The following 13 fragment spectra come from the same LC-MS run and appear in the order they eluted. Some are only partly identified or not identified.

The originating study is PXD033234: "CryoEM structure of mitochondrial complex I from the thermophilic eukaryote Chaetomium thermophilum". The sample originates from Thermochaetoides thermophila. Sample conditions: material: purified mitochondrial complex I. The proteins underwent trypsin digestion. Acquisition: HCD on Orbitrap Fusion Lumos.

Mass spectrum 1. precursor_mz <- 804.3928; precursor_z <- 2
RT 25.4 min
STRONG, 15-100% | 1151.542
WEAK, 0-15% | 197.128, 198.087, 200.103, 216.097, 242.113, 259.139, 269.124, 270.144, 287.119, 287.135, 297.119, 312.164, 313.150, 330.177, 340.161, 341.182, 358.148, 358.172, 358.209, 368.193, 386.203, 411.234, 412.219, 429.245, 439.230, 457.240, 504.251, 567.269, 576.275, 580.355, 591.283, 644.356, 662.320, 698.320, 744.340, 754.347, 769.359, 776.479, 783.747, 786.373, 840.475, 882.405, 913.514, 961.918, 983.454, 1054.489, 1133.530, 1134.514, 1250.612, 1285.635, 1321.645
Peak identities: 504.251 (y4) | 591.283 (y5) | 754.347 (y6) | 882.405 (y7) | 983.454 (y8) | 1054.489 (y9) | 1151.542 (y10) | 576.275 (y10 2+) | 1250.612 (y11) | 1321.645 (y12) | 216.097 (b3) | 287.135 (b4) | 358.172 (b5) | 457.240 (b6) | 1133.530 (y10-H2O) | 1134.514 (y10-NH3) | 567.269 (y10-H2O 2+) | 198.087 (b3-H2O) | 269.124 (b4-H2O) | 340.161 (b5-H2O) | 439.230 (b6-H2O) | 259.139 (a4) | 330.177 (a5) | 429.245 (a6) | 197.128 (int VP) | 200.103 (int GAA) | 270.144 (int PAT)
Candidate: ASGAAVPATQYSSNQR
Estimated confidence: 0.99
Share of listed intensity explained: 80%
Likely co-fragmented peptide: RVITNTLDENEC[+57.0215]KPVPPM[+15.9949]KR (3+, m/z 805.08): 644.356 (y5) | 840.475 (y7) | 913.514 (b8) | 1285.635 (b11)

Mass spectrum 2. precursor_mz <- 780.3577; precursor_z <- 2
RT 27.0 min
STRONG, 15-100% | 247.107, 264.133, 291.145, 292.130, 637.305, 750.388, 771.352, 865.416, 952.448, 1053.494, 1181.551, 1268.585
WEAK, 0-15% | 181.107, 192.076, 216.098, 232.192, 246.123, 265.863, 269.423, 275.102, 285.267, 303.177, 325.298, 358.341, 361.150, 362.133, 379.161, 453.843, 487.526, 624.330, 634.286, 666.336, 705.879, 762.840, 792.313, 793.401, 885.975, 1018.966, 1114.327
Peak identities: 303.177 (y2) | 637.305 (y5) | 750.388 (y6) | 865.416 (y7) | 952.448 (y8) | 1053.494 (y9) | 1181.551 (y10) | 1268.585 (y11) | 292.130 (b2) | 379.161 (b3) | 275.102 (b2-NH3) | 361.150 (b3-H2O) | 362.133 (b3-NH3) | 792.313 (b7-H2O) | 264.133 (a2) | 771.352 (parent-H2O 2+) | 216.098 (int SQ)
Candidate: QYSQTSDLGNYQR
Estimated confidence: 0.99
Share of listed intensity explained: 70%

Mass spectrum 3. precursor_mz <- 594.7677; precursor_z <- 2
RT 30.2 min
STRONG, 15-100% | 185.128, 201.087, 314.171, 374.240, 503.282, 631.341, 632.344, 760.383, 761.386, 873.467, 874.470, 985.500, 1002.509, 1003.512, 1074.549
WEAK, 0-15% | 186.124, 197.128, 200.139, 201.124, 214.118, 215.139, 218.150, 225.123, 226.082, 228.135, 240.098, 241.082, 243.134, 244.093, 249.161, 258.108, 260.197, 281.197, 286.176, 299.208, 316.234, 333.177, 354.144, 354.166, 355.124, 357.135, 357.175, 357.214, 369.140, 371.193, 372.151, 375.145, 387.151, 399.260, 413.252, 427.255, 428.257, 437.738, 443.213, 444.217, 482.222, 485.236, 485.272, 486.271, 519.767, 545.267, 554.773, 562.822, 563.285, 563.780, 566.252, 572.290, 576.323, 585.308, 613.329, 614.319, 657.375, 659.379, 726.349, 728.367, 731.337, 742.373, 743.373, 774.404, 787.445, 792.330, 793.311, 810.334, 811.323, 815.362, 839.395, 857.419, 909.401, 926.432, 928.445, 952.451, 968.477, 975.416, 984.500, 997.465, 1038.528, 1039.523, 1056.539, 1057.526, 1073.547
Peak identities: 545.267 (y5) | 731.337 (y6) | 975.416 (y8) | 214.118 (b2) | 357.175 (y6-H2O 2+) | 186.124 (a2)
Candidate: NVDEWPDSAR
Estimated confidence: 0.90
Share of listed intensity explained: 3%
Likely co-fragmented peptide: IAELEQENLK (2+, m/z 593.82): 185.128 (b2) | 260.197 (y2) | 314.171 (b3) | 374.240 (y3) | 427.255 (b4) | 503.282 (y4) | 631.341 (y5) | 760.383 (y6) | 873.467 (y7) | 1002.509 (y8) | 1073.547 (y9)

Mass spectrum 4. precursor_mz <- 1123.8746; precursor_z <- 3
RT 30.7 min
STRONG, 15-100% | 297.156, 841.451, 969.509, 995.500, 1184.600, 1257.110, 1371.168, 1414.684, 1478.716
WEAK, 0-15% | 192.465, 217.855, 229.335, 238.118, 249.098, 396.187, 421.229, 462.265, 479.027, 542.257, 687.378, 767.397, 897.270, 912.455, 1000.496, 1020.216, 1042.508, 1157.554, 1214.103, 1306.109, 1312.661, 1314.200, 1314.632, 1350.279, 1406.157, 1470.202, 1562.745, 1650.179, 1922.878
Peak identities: 462.265 (y4) | 687.378 (y6) | 841.451 (y8) | 421.229 (y8 2+) | 969.509 (y9) | 1184.600 (y11) | 1312.661 (y12) | 1257.110 (y23 2+) | 1314.632 (y24 2+) | 1371.168 (y25 2+) | 1414.684 (y26 2+) | 1478.716 (y27 2+) | 1562.745 (y29 2+) | 542.257 (b6) | 1157.554 (b12) | 1306.109 (y24-NH3 2+) | 1470.202 (y27-NH3 2+) | 396.187 (b5-H2O) | 297.156 (int PAQ)
Candidate: TGSPAQSIDSGRPSFGQQQQQSQQPGPQSSLR
Estimated confidence: 0.90
Share of listed intensity explained: 73%

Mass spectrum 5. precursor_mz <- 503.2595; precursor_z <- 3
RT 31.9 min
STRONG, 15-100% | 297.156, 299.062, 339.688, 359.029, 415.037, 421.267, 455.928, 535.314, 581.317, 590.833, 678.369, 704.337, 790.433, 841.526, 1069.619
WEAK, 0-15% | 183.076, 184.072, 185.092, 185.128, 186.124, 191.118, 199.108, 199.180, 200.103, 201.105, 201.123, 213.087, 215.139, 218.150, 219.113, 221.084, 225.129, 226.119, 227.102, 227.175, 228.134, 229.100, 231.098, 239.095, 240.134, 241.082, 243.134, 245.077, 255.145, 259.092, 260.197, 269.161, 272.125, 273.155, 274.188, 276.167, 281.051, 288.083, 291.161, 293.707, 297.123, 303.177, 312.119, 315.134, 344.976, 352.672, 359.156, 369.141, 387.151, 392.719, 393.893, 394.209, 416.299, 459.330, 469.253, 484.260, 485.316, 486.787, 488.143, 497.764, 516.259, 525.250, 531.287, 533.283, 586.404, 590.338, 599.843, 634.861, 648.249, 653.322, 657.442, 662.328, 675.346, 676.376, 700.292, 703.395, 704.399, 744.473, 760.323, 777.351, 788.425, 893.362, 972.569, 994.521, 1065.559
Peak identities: 218.150 (y2) | 459.330 (y4) | 703.395 (y6) | 790.433 (y7) | 469.253 (y8 2+) | 994.521 (y9) | 497.764 (y9 2+) | 1065.559 (y10) | 533.283 (y10 2+) | 662.328 (y12 2+) | 185.128 (b2) | 201.123 (y2-NH3) | 653.322 (y12-H2O 2+)
Candidate: AIEEAGFSDELKAK
Estimated confidence: 0.90
Share of listed intensity explained: 9%

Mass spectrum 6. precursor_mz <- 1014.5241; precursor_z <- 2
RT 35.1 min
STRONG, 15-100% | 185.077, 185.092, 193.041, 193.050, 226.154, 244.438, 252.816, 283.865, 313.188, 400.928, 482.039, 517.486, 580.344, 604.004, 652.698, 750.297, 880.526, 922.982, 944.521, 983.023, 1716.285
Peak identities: 944.521 (y9) | 185.092 (b2) | 313.188 (b3) | 580.344 (b6) | 880.526 (y9-CH4SO)
Candidate: SPKPVASC[+57.0215]AWPVQAGM[+15.9949]VVK
Estimated confidence: 0.60

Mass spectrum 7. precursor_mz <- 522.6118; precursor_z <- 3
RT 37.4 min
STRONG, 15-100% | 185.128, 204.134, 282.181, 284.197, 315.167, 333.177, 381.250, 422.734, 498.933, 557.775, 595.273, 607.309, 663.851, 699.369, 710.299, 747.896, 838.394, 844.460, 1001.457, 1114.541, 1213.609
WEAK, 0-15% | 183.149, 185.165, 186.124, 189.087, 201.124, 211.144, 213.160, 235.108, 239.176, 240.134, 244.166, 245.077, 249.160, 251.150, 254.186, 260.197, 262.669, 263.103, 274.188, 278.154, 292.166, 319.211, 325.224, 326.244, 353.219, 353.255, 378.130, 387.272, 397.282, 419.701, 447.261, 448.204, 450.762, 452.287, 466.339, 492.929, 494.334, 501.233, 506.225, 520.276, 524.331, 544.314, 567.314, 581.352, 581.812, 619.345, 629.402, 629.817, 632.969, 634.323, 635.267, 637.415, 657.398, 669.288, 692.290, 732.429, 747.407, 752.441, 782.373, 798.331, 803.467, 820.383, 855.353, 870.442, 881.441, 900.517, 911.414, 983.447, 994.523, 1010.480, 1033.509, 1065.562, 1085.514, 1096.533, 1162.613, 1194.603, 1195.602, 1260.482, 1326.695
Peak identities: 204.134 (y2) | 333.177 (y3) | 448.204 (y4) | 595.273 (y5) | 710.299 (y6) | 838.394 (y7) | 419.701 (y7 2+) | 1001.457 (y8) | 501.233 (y8 2+) | 1114.541 (y9) | 557.775 (y9 2+) | 1213.609 (y10) | 607.309 (y10 2+) | 1326.695 (y11) | 663.851 (y11 2+) | 699.369 (y12 2+) | 747.896 (y13 2+) | 498.933 (y13 3+) | 240.134 (b3) | 353.219 (b4) | 452.287 (b5) | 186.124 (y2-H2O) | 315.167 (y3-H2O) | 692.290 (y6-H2O) | 820.383 (y7-H2O) | 983.447 (y8-H2O) | 1096.533 (y9-H2O) | 1195.602 (y10-H2O) | 325.224 (a4) | 185.128 (int AI) | 185.165 (int IV-CO) | 213.160 (int IV) | 235.108 (int DF-CO) | 245.077 (int DE) | 263.103 (int DF) | 282.181 (int PAI) | 284.197 (int AIV) | 292.166 (int YK) | 326.244 (int IVL) | 378.130 (int DFD) | 381.250 (int PAIV) | 397.282 (int AIVL) | 494.334 (int PAIVL) | 506.225 (int KDFD) | 520.276 (int LYKD) | 657.398 (int PAIVLY)
Candidate: APAIVLYKDFDEGK
Estimated confidence: 0.99
Share of listed intensity explained: 78%

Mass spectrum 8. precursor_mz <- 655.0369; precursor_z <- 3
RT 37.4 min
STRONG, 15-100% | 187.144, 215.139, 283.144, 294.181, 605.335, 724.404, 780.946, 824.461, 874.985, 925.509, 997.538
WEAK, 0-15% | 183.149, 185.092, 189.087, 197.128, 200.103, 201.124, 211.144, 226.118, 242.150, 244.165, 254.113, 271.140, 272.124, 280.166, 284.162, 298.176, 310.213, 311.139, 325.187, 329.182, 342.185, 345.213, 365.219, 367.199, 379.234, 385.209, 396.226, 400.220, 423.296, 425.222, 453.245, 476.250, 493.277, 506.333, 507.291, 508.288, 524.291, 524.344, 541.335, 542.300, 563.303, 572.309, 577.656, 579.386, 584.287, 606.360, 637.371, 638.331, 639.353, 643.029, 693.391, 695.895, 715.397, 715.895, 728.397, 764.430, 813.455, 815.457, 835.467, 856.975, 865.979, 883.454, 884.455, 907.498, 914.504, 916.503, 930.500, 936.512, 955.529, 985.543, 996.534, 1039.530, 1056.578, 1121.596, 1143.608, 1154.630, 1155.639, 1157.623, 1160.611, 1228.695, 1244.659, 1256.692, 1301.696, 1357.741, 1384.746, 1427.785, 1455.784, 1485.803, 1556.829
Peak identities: 294.181 (y2) | 365.219 (y3) | 493.277 (y4) | 606.360 (y5) | 693.391 (y6) | 764.430 (y7) | 835.467 (y8) | 936.512 (y9) | 1121.596 (y11) | 639.353 (y12 2+) | 695.895 (y13 2+) | 724.404 (y14 2+) | 780.946 (y15 2+) | 824.461 (y16 2+) | 874.985 (y17 2+) | 925.509 (y18 2+) | 215.139 (b2) | 1357.741 (b14) | 476.250 (y4-NH3) | 715.397 (y14-H2O 2+) | 715.895 (y14-NH3 2+) | 815.457 (y16-H2O 2+) | 865.979 (y17-H2O 2+) | 916.503 (y18-H2O 2+) | 197.128 (b2-H2O) | 298.176 (b3-H2O) | 385.209 (b4-H2O) | 187.144 (a2) | 189.087 (int TS) | 200.103 (int QA) | 201.124 (int SL) | 242.150 (int LQ) | 329.182 (int SLQ) | 400.220 (int ASLQ)
Candidate: ITTSLGLRGQTAASLQAFK
Estimated confidence: 0.99
Share of listed intensity explained: 60%

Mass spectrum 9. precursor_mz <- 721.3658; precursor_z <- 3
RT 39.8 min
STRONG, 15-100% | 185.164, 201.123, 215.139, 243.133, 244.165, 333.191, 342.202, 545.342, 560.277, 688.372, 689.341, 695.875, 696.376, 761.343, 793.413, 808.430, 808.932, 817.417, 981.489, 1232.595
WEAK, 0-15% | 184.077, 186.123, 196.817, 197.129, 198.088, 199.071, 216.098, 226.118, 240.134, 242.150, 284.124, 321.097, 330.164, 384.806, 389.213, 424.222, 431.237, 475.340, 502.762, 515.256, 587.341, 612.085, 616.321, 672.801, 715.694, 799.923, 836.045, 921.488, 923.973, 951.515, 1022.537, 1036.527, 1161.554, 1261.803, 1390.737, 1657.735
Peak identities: 431.237 (y3) | 560.277 (y4) | 688.372 (y5) | 817.417 (y6) | 923.973 (y15 2+) | 616.321 (y15 3+) | 981.489 (y16 2+) | 201.123 (b2) | 1161.554 (b10) | 1232.595 (b11) | 715.694 (parent-NH3 3+)
Candidate: SLDQFRDGLEALEKEQQR
Estimated confidence: 0.90
Share of listed intensity explained: 19%
Likely co-fragmented peptide: GKFLVPGAPTGLTGLGTHPSPR (3+, m/z 720.74): 186.123 (b2) | 333.191 (b3) | 545.342 (b5) | 921.488 (y9) | 1022.537 (y10) | 1390.737 (y14)

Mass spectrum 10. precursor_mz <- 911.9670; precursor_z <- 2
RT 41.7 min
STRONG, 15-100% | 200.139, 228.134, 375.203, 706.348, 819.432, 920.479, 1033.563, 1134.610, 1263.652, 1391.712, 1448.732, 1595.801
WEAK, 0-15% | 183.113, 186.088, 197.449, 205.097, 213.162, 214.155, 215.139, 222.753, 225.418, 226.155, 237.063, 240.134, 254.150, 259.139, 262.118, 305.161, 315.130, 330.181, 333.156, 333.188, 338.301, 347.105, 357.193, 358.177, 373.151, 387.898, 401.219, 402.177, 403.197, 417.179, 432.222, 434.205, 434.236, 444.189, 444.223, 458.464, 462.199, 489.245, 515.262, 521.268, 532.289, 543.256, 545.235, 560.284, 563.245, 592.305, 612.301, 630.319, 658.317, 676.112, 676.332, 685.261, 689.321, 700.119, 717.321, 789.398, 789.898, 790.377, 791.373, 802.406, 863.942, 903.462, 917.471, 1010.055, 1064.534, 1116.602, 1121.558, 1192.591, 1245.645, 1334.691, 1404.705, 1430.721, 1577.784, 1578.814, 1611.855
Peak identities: 333.188 (y3) | 434.236 (y4) | 521.268 (y5) | 592.305 (y6) | 706.348 (y7) | 819.432 (y8) | 920.479 (y9) | 1033.563 (y10) | 1134.610 (y11) | 1263.652 (y12) | 1334.691 (y13) | 1391.712 (y14) | 1448.732 (y15) | 1595.801 (y16) | 228.134 (b2) | 375.203 (b3) | 432.222 (b4) | 489.245 (b5) | 560.284 (b6) | 689.321 (b7) | 790.377 (b8) | 903.462 (b9) | 259.139 (y2-NH3) | 802.406 (y8-NH3) | 1116.602 (y11-H2O) | 1245.645 (y12-H2O) | 1430.721 (y15-H2O) | 1577.784 (y16-H2O) | 789.398 (y16-H2O 2+) | 789.898 (y16-NH3 2+) | 357.193 (b3-H2O) | 358.177 (b3-NH3) | 543.256 (b6-NH3) | 200.139 (a2) | 532.289 (a6) | 186.088 (int NA) | 205.097 (int FG) | 215.139 (int TL) | 262.118 (int FGG) | 315.130 (int GGAE) | 333.156 (int FGGA)
Candidate: NIFGGAETLTINASTGTR
Estimated confidence: 0.99
Share of listed intensity explained: 84%

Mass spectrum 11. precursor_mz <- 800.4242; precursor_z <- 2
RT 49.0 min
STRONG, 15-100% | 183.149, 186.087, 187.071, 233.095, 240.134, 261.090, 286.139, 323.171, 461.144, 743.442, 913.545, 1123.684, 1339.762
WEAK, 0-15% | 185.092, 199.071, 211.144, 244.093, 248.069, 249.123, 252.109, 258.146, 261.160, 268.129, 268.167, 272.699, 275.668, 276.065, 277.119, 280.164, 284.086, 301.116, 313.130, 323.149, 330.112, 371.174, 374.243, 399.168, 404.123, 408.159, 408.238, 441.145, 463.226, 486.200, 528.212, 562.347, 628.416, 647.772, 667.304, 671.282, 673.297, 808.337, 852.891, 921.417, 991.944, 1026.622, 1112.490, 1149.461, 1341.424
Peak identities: 628.416 (y5) | 743.442 (y6) | 913.545 (y8) | 1026.622 (y9) | 1123.684 (y10) | 562.347 (y10 2+) | 1339.762 (y12) | 261.090 (b2) | 330.112 (b3-H2O) | 233.095 (a2) | 268.167 (int PIG) | 286.139 (int GID)
Candidate: EMSEPIGIDNLLLR
Estimated confidence: 0.90
Share of listed intensity explained: 40%

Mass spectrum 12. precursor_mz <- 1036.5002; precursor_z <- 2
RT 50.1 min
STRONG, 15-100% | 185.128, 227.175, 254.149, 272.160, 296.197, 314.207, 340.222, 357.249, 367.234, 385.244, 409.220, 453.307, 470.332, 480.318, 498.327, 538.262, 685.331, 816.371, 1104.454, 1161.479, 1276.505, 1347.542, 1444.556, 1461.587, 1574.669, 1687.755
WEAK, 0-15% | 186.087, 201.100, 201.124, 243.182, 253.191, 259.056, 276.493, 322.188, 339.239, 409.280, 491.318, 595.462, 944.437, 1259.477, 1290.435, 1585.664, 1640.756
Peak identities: 322.188 (y2) | 409.220 (y3) | 538.262 (y4) | 685.331 (y5) | 816.371 (y6) | 944.437 (y7) | 1104.454 (y8) | 1161.479 (y9) | 1276.505 (y10) | 1347.542 (y11) | 1461.587 (y12) | 1574.669 (y13) | 1687.755 (y14) | 185.128 (b2) | 272.160 (b3) | 385.244 (b4) | 498.327 (b5) | 1259.477 (y10-NH3) | 1444.556 (y12-NH3) | 254.149 (b3-H2O) | 367.234 (b4-H2O) | 480.318 (b5-H2O) | 357.249 (a4) | 470.332 (a5) | 186.087 (int NA) | 201.124 (int SL) | 227.175 (int LL) | 296.197 (int SLL-H2O) | 314.207 (int SLL)
Candidate: LASLLLNADGC[+57.0215]QMFESFR
Estimated confidence: 0.99
Share of listed intensity explained: 87%

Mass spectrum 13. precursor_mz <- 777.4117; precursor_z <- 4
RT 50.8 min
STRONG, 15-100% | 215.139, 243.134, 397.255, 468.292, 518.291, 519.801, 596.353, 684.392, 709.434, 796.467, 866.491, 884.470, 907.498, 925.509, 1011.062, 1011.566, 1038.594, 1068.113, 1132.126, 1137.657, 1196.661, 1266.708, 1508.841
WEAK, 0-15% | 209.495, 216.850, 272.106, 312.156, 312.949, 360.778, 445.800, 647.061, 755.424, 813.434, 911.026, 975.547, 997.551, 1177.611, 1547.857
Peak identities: 397.255 (y3) | 468.292 (y4) | 596.353 (y5) | 709.434 (y6) | 796.467 (y7) | 925.509 (y8) | 1038.594 (y9) | 519.801 (y9 2+) | 1137.657 (y10) | 1266.708 (y11) | 1508.841 (y13) | 911.026 (y16 2+) | 975.547 (y17 2+) | 1011.062 (y18 2+) | 1132.126 (y20 2+) | 907.498 (y8-H2O) | 215.139 (int EI-CO) | 243.134 (int EI) | 1011.566 (y18 2+ M+1)
Candidate: VASGNGTEQEIAEAKIELEVLESLQAHLK
Estimated confidence: 0.99
Share of listed intensity explained: 69%